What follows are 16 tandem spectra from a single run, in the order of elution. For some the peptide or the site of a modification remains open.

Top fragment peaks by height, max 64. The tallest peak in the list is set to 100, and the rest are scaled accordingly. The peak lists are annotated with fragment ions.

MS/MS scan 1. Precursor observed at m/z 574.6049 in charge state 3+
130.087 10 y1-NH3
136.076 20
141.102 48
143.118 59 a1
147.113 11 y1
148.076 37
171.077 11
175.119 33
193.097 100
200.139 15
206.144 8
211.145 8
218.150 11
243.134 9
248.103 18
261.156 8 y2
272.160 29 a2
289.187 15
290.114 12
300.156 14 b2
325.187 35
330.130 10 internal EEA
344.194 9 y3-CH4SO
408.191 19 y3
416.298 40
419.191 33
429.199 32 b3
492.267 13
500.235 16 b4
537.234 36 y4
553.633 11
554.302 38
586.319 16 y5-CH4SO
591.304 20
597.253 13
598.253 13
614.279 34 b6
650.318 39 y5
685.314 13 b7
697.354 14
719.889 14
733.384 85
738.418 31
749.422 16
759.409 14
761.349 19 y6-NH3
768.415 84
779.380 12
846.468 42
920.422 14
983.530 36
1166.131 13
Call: [+57.0215]-LEEAGGATSAQIEM[+15.9949]NK
Confidence in the match: more likely than not, 70%

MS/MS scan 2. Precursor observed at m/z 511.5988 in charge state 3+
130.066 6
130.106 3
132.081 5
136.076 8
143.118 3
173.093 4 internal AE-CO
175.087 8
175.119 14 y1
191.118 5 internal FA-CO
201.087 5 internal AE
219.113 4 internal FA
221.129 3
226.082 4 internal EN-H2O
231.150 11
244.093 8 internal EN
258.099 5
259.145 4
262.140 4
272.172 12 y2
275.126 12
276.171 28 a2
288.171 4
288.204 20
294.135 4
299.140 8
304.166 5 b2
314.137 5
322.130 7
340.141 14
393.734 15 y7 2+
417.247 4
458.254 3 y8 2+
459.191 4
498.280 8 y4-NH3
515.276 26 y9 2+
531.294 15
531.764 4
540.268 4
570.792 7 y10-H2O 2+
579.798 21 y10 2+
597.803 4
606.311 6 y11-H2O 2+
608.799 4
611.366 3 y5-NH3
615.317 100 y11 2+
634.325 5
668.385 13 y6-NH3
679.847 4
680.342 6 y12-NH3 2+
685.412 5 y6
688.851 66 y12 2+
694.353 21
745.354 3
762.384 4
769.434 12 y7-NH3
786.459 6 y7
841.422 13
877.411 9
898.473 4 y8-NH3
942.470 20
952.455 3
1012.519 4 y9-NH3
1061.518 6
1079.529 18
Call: [+57.0215]-VFAENETGLSRPR
Confidence in the match: highly likely, 90%
Theoretical neutral mass: 1531.7743 Da
Precursor error: +0.2 ppm
Matched intensity: 59%
Cleavages seen: 9 of 12

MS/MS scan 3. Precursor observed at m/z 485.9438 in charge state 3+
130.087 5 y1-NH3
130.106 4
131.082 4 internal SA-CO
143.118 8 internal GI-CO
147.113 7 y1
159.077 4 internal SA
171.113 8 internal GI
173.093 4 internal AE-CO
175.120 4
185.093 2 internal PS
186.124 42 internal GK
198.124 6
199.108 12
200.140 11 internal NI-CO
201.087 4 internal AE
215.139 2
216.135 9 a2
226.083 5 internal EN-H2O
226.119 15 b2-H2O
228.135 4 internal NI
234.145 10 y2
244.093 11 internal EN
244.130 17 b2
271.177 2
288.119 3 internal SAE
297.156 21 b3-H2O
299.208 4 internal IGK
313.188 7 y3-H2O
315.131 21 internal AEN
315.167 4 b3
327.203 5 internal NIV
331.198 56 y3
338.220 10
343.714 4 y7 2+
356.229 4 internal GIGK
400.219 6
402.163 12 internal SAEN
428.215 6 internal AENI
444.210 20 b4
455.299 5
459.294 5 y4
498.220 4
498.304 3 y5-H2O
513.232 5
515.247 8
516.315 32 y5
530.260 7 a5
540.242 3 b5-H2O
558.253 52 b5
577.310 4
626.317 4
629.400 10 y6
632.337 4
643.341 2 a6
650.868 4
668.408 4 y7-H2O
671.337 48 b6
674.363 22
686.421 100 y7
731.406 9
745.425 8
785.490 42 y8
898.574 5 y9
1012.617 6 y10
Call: [+57.0215]-VSAENIVGIGKPSK
Confidence in the match: more likely than not, 75%

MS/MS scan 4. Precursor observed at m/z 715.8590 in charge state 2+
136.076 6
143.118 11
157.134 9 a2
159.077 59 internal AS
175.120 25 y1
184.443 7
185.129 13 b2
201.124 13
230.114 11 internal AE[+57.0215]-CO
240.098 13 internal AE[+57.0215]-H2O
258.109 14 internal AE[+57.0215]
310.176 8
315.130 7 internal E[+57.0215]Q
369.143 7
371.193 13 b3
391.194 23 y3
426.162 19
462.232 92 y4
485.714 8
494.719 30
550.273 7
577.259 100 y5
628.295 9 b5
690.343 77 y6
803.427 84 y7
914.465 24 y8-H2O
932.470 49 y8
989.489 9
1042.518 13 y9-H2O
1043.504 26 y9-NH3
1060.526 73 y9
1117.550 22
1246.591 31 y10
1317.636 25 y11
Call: IAE[+57.0215]QELLDASER
Confidence in the match: more likely than not, 75%

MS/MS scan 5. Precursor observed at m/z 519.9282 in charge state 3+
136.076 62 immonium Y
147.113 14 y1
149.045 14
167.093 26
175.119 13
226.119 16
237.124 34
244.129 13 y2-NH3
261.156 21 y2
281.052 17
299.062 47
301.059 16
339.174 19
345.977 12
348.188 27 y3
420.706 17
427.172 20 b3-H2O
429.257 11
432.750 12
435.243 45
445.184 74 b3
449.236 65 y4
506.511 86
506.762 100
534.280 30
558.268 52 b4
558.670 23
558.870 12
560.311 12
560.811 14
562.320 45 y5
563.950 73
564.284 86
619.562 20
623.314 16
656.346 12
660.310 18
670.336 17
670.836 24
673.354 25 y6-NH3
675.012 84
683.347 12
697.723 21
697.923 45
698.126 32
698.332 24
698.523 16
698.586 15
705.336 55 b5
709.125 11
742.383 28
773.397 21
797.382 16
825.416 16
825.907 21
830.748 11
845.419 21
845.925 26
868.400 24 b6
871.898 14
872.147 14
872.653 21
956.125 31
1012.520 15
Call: [+57.0215]-SYHIFYQITSNK
Confidence in the match: about even, 50%
Other possibilities: SYH[+57.0215]IFYQITSNK [less likely, 20%]

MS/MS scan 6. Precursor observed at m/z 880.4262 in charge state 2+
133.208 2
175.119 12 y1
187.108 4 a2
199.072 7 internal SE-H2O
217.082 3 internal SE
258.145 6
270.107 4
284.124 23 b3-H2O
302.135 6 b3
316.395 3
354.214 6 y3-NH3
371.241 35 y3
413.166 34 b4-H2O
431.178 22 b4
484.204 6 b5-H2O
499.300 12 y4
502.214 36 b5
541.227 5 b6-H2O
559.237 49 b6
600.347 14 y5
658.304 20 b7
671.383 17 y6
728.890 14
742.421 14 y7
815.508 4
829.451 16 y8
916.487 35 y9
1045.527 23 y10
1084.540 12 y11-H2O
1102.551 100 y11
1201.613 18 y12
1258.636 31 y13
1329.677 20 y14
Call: [+27.9949]-SVSEAGVGESSAATQPVR
Confidence in the match: highly likely, 85%
Theoretical neutral mass: 1758.8384 Da
Precursor error: -0.3 ppm
Matched intensity: 95%
Cleavages seen: 14 of 17

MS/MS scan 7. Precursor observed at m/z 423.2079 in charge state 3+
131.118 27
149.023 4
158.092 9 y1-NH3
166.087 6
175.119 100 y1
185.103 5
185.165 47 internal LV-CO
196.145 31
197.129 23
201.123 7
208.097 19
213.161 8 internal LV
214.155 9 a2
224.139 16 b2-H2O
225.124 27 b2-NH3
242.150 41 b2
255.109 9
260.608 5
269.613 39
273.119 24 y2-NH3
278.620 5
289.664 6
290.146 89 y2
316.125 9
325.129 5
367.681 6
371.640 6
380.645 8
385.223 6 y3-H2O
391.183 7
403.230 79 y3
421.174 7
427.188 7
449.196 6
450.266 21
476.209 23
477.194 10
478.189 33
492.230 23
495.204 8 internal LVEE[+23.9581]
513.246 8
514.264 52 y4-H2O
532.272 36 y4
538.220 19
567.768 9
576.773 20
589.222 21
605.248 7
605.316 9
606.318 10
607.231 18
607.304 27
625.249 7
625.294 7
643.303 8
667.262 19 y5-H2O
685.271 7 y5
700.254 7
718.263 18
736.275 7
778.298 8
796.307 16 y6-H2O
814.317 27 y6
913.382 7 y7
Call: IQLVEEELDR + an aluminium ion in place of three protons (+23.958 Da) (site open)
Confidence in the match: highly likely, 90%

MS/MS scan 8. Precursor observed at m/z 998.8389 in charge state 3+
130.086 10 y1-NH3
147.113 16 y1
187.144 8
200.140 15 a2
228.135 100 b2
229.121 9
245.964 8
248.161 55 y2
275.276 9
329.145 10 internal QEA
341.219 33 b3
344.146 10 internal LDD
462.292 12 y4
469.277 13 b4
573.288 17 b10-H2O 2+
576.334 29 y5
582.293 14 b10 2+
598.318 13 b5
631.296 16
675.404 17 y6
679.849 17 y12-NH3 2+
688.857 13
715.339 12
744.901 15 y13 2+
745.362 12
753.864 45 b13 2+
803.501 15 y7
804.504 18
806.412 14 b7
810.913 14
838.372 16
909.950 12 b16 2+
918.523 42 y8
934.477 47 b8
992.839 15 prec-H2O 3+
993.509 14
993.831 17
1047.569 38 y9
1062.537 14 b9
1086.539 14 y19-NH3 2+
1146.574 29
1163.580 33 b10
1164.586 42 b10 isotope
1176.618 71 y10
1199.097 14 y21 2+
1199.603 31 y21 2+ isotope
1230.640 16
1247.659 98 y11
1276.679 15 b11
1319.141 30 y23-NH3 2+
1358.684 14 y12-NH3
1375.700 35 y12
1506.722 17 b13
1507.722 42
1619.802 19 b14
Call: [+27.9949]-KALQEAHQQTLDDLQAEEDKVNTLTK
Confidence in the match: more likely than not, 80%
Other possibilities: K[+27.9949]ALQEAHQQTLDDLQAEEDKVNTLTK [less likely, 10%]

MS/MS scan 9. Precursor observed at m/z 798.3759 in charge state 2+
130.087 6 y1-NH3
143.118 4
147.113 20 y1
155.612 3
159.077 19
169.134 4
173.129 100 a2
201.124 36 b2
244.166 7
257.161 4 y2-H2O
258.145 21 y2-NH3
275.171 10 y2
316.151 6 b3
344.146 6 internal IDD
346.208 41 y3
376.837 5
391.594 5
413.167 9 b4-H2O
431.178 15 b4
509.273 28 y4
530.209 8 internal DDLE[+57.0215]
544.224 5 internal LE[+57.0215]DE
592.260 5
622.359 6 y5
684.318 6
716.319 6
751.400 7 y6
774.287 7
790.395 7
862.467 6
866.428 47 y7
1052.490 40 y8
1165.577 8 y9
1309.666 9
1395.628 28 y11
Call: SIDDLE[+57.0215]DELYAQK
Confidence in the match: highly likely, 90%
Theoretical neutral mass: 1594.7362 Da
Precursor error: +0.6 ppm
Matched intensity: 83%
Cleavages seen: 11 of 12

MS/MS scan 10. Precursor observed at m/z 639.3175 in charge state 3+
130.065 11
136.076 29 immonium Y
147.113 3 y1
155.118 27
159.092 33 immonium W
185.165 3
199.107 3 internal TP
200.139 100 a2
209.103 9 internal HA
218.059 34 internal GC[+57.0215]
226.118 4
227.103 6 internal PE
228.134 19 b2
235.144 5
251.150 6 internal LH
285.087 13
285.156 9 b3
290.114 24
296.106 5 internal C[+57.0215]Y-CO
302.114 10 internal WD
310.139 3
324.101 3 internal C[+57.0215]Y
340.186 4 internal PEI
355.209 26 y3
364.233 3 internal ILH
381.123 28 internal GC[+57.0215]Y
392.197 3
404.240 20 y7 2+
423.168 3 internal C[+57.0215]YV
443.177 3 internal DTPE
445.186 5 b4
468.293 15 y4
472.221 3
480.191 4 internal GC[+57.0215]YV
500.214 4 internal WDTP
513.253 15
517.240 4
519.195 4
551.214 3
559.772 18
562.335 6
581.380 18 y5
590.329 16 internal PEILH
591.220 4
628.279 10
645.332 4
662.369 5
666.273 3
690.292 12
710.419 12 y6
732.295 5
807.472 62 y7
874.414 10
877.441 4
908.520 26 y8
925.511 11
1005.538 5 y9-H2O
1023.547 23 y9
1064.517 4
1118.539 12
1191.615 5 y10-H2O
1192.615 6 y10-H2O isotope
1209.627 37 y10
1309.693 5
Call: [+57.0215]-GIGC[+57.0215]YVWDTPEILHAK
Confidence in the match: more likely than not, 70%

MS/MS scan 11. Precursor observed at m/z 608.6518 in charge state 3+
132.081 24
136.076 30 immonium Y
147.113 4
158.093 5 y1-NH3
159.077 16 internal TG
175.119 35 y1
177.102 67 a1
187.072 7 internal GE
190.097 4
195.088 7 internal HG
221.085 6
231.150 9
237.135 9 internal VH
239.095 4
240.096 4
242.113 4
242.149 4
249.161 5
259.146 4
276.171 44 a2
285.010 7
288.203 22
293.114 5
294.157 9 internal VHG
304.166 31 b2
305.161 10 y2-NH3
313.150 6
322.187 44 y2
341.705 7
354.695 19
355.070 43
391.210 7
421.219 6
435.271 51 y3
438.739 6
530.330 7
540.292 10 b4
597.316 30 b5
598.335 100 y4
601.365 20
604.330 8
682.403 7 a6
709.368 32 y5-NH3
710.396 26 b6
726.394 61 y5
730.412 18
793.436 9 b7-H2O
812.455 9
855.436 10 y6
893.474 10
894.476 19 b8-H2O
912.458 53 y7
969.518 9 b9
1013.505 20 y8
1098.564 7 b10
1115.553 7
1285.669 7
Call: [+57.0215]-FVVHGLTTGEQYIFR
Confidence in the match: more likely than not, 70%

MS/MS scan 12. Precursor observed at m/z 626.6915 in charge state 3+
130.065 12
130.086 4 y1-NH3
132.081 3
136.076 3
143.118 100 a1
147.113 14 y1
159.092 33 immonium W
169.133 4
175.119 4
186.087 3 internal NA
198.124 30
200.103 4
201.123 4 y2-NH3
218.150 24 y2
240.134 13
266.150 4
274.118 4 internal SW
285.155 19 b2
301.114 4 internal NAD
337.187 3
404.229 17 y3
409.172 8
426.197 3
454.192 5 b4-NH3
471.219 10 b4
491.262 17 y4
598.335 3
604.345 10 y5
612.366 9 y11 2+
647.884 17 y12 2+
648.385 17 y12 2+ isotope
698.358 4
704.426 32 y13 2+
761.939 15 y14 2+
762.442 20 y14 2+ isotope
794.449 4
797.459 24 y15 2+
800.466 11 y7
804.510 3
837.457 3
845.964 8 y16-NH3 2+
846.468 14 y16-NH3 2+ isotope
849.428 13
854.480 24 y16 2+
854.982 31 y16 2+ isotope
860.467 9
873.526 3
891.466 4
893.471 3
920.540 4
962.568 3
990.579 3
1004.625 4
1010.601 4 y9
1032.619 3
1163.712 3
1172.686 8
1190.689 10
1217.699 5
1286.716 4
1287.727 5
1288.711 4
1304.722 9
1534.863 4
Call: [+57.0215]-INADIAGRPLPVISWAK
Confidence in the match: highly likely, 85%
Theoretical neutral mass: 1877.0523 Da
Precursor error: +0.2 ppm
Matched intensity: 70%
Cleavages seen: 13 of 16

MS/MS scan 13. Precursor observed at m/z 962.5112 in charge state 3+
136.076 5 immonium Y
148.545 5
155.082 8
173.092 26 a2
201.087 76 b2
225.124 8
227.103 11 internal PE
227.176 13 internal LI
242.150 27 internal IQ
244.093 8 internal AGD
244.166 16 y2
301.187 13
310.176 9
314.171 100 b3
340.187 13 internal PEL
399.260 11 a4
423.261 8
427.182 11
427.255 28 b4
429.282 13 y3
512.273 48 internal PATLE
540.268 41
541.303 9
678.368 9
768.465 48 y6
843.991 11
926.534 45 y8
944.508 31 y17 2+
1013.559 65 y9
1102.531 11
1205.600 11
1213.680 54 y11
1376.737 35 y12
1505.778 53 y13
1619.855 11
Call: AELIQVTAGDPATLEYTVSGTPELK[+57.0215]PK
Confidence in the match: less likely, 35%

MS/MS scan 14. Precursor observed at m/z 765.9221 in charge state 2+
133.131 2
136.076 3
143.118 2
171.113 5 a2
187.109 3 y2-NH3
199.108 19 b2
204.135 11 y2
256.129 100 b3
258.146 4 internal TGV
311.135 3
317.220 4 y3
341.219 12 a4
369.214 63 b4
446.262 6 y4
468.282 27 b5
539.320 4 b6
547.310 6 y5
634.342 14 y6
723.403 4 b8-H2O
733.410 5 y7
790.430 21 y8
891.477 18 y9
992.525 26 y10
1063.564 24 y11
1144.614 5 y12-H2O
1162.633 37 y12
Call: [+27.9949]-AVGIVATTGVSTEIGK
Confidence in the match: highly likely, 90%
Theoretical neutral mass: 1529.8301 Da
Precursor error: -0.3 ppm
Matched intensity: 98%
Cleavages seen: 13 of 15

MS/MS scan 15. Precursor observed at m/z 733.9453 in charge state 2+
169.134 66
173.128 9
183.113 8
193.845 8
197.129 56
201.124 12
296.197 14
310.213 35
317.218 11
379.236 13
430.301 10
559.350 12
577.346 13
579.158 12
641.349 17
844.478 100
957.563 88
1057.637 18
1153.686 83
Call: no confident match

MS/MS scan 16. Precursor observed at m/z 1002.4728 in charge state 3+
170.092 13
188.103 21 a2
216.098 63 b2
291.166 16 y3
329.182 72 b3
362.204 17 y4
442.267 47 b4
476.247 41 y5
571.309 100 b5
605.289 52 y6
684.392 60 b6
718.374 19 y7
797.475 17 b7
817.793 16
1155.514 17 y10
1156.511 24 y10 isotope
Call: [+57.0215]-SAILEILSSTVEDSGQYNC[+57.0215]YIENASGK
Confidence in the match: about even, 40%

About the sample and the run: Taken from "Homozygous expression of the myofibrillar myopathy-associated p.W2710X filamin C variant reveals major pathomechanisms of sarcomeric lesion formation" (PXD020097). Source species: Mus musculus. Enzyme used for proteolysis: trypsin. Run on Q Exactive.